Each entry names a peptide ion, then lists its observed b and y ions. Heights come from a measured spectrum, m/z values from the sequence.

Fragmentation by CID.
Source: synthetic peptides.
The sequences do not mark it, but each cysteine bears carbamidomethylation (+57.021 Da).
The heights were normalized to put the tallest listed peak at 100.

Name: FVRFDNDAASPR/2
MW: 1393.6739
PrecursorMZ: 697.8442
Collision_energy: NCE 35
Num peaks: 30
247.144 1 b2
272.172 5 y2
359.204 4 y3
365.678 1 y7^2+
390.195 1 b6^2+
403.245 7 b3
423.191 1 y8^2+
430.241 3 y4
447.709 1 b7^2+
483.227 5 b8^2+
496.725 1 y9^2+
501.278 100 y5
550.314 2 b4
562.262 1 b10^2+
574.776 3 y10^2+
610.788 1 b11^2+
616.305 5 y6
624.310 2 y11^2+
665.341 50 b5
730.348 44 y7
779.383 3 b6
845.375 9 y8
894.410 99 b7
965.448 5 b8
992.443 20 y9
1036.485 9 b9
1123.517 14 b10
1148.544 1 y10
1220.569 2 b11
1247.613 1 y11

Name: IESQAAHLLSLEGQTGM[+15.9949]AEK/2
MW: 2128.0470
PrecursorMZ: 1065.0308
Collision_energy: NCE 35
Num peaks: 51
330.166 1 b3
347.193 6 y3
458.225 2 b4
494.228 2 y4
529.262 3 b5
540.255 2 y10^2+
551.249 10 y5
582.325 5 b11^2+
583.772 2 y11^2+
600.299 6 b6
640.314 3 y12^2+
646.846 1 b12^2+
652.297 16 y6
675.357 1 b13^2+
696.856 1 y13^2+
737.358 36 b7
739.386 5 b14^2+
765.385 8 y14^2+
780.356 6 y7
800.904 3 y15^2+
818.420 4 b16^2+
836.422 7 y16^2+
837.377 57 y8
850.442 78 b8
891.938 8 b17^2+
900.451 7 y17^2+
927.457 3 b18^2+
943.967 53 y18^2+
963.526 100 b9
966.420 46 y9
991.978 12 b19^2+
1008.489 10 y19^2+
1050.558 26 b10
1079.504 16 y10
1163.642 20 b11
1166.536 88 y11
1279.620 92 y12
1292.684 70 b12
1349.706 12 b13
1392.704 49 y13
1477.765 27 b14
1529.763 49 y14
1578.812 13 b15
1600.800 27 y15
1635.834 6 b16
1671.837 5 y16
1782.869 7 b17
1799.896 1 y17
1853.906 4 b18
1886.928 1 y18
1982.949 4 b19

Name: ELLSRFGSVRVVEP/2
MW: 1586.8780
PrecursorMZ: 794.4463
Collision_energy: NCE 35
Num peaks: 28
243.134 1 b2
245.113 1 y2
344.182 1 y3
356.218 1 b3
393.229 1 y7^2+
402.224 1 b7^2+
443.250 1 y4
495.274 1 y9^2+
573.325 15 y10^2+
599.351 7 y5
616.841 4 y11^2+
622.859 4 b11^2+
672.393 21 b12^2+
698.420 4 y6
729.925 41 y13^2+
736.915 100 b13^2+
785.452 70 y7
803.441 1 b7
842.473 5 y8
890.473 2 b8
989.541 13 y9
1145.643 1 y10
1232.675 1 y11
1244.711 1 b11
1343.779 1 b12
1345.759 1 y12
1458.843 1 y13
1472.822 1 b13

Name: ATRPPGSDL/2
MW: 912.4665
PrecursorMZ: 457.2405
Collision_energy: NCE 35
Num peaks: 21
132.102 5 y1
173.092 16 b2
247.129 24 y2
262.153 1 b5^2+
290.664 1 b6^2+
329.193 79 b3
334.161 6 y3
334.180 6 b7^2+
371.198 6 y7^2+
391.182 3 y4
391.693 100 b8^2+
421.722 13 y8^2+
426.246 11 b4
488.235 5 y5
523.299 1 b5
580.320 11 b6
585.288 84 y6
667.352 42 b7
741.389 52 y7
782.379 58 b8
842.437 3 y8

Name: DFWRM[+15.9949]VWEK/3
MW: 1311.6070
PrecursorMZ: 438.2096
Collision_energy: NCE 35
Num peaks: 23
138.581 1 y2^2+
147.113 2 y1
231.621 1 y3^2+
263.103 15 b2
276.155 1 y2
281.155 1 y4^2+
303.145 2 b4^2+
354.673 2 y5^2+
376.663 5 b5^2+
432.723 13 y6^2+
449.182 1 b3
462.235 11 y3
519.237 2 b7^2+
525.763 100 y7^2+
561.303 5 y4
583.758 2 b8^2+
599.297 3 y8^2+
605.283 2 b4
708.339 2 y5
752.318 1 b5
851.387 1 b6
864.440 1 y6
1037.466 1 b7

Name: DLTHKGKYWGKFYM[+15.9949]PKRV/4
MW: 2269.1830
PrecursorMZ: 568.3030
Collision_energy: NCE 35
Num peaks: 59
167.117 1 y4^3+
199.111 2 b5^3+
216.128 1 y5^3+
218.119 1 b6^3+
229.118 9 b2
234.116 1 b4^2+
250.171 4 y4^2+
274.187 3 y2
298.164 2 b5^2+
315.171 3 b8^3+
319.506 1 y7^3+
323.689 2 y5^2+
326.674 3 b6^2+
330.166 5 b3
362.204 1 y8^3+
377.198 3 b9^3+
381.211 4 y9^3+
390.722 13 b7^2+
396.205 3 b10^3+
402.282 3 y3
405.221 4 y6^2+
443.238 15 y10^3+
467.225 15 b4
472.253 20 b8^2+
487.926 7 b12^3+
497.592 42 y11^3+
499.335 30 y4
542.281 32 b13^3+
542.802 19 y8^2+
559.297 99 y13^3+
571.313 9 y9^2+
591.292 4 b14^3+
593.804 6 b10^2+
595.320 15 b5
601.996 50 y14^3+
623.643 5 b15^3+
646.370 10 y5
647.682 100 y15^3+
652.341 5 b6
657.851 11 b11^2+
664.353 56 y10^2+
666.342 6 b16^3+
718.375 14 b17^3+
731.385 15 b12^2+
745.884 32 y11^2+
780.436 11 b7
809.434 7 y6
812.917 3 b13^2+
838.443 20 y13^2+
886.435 4 b14^2+
902.490 8 y14^2+
943.500 1 b8
956.502 8 y7
1021.543 1 y16^2+
1084.597 1 y8
1129.579 1 b9
1141.619 1 y9
1186.600 1 b10
1490.761 1 y11

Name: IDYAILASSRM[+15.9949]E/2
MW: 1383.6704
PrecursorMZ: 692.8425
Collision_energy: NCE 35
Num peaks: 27
229.118 1 b2
295.096 24 y2
392.182 6 b3
405.195 2 y7^2+
451.197 29 y3
461.737 6 y8^2+
463.219 35 b4
497.255 1 y9^2+
538.229 49 y4
545.798 10 b10^2+
576.303 75 b5
578.787 15 y10^2+
619.316 34 b11^2+
625.261 99 y5
636.300 3 y11^2+
689.387 1 b6
696.298 36 y6
760.424 59 b7
809.382 100 y7
847.456 17 b8
922.466 24 y8
934.488 9 b9
993.503 11 y9
1090.589 69 b10
1156.567 4 y10
1237.625 4 b11
1271.594 1 y11

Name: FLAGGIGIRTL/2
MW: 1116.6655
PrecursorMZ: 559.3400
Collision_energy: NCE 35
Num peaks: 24
233.150 49 y2
261.160 37 b2
332.197 11 b3
336.724 1 y6^2+
365.235 1 y7^2+
389.218 43 b4
389.251 43 y3
429.264 13 y9^2+
443.269 6 b9^2+
446.240 31 b5
485.806 4 y10^2+
493.793 23 b10^2+
502.335 18 y4
559.324 1 b6
559.356 1 y5
616.345 8 b7
672.440 16 y6
729.429 30 b8
729.462 30 y7
786.483 44 y8
857.520 100 y9
885.531 13 b9
970.604 2 y10
986.578 2 b10

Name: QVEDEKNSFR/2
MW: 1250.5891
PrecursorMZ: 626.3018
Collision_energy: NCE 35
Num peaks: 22
175.119 2 y1
322.187 23 y2
326.182 9 y5^2+
357.177 13 b3
390.704 34 y6^2+
409.219 17 y3
422.196 10 b7^2+
448.217 21 y7^2+
465.712 9 b8^2+
472.204 13 b4
523.262 100 y4
539.246 11 b9^2+
562.273 97 y9^2+
651.357 51 y5
729.341 4 b6
780.400 45 y6
843.384 6 b7
895.427 29 y7
930.416 4 b8
1024.469 51 y8
1077.485 9 b9
1123.538 31 y9

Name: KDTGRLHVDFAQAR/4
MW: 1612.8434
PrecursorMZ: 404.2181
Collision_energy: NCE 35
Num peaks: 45
122.568 1 b2^2+
173.092 1 b3^2+
175.119 4 y1
187.611 5 y3^2+
223.130 5 y4^2+
224.466 1 b6^3+
244.129 2 b2
246.156 35 y2
270.152 1 b7^3+
279.653 1 b5^2+
296.664 18 y5^2+
303.175 2 b8^3+
315.163 1 y8^3+
336.195 95 b6^2+
341.517 58 b9^3+
345.177 1 b3
352.858 1 y9^3+
354.177 4 y6^2+
374.215 100 y3
390.540 31 b10^3+
404.725 1 b7^2+
404.891 1 y10^3+
414.219 19 b11^3+
423.899 1 y11^3+
445.252 41 y4
454.259 10 b8^2+
456.905 3 b12^3+
457.581 18 y12^3+
472.241 1 y8^2+
480.585 1 b13^3+
495.923 32 y13^3+
511.773 27 b9^2+
528.783 1 y9^2+
558.299 1 b5
585.307 59 b10^2+
592.320 37 y5
606.833 1 y10^2+
620.825 22 b11^2+
635.344 1 y11^2+
684.855 1 b12^2+
685.868 1 y12^2+
707.347 8 y6
806.416 1 y7
808.442 1 b7
907.511 1 b8